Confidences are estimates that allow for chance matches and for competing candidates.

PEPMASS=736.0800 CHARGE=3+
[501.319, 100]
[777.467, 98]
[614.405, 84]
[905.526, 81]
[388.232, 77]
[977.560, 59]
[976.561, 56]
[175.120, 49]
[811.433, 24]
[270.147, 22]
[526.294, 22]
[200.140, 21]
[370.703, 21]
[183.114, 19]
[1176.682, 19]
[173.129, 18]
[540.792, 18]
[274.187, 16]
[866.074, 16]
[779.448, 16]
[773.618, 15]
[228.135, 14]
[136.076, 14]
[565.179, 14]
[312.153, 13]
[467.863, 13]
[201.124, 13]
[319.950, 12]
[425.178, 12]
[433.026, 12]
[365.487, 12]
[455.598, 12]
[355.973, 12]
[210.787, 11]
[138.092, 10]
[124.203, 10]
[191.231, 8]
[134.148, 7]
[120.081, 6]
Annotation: y1 175.120, y2 274.187, y3 388.232, y4 501.319, y5 614.405, y6 777.467, y7 905.526, y8 976.561, y10 1176.682, b2 228.135, b3-NH3 312.153, b5-NH3 526.294, b9-H2O 811.433, a2 200.140, int VT-CO 173.129, int VT-H2O 183.114, int VT 201.124, Imm-Y 136.076, y8 13C 977.560
Rank 1: QVTITGSAASISLAQYLINVR via the M+1 peak
Confidence: probable
Theoretical neutral mass: 2204.2165 Da | Matched intensity: 75% | Protein: Poly(rC)-binding protein 2 (PCBP2, Q15366) | Location: 334-354 | Taxon: Homo sapiens | Neutral mass: 2205.218 Da (M+1 peak) | Residues whose order the peaks leave open: Q1-V2, T3-I11, S12-L13

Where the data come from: Derived from Homo sapiens. The protease here was trypsin. Fragmentation used: HCD.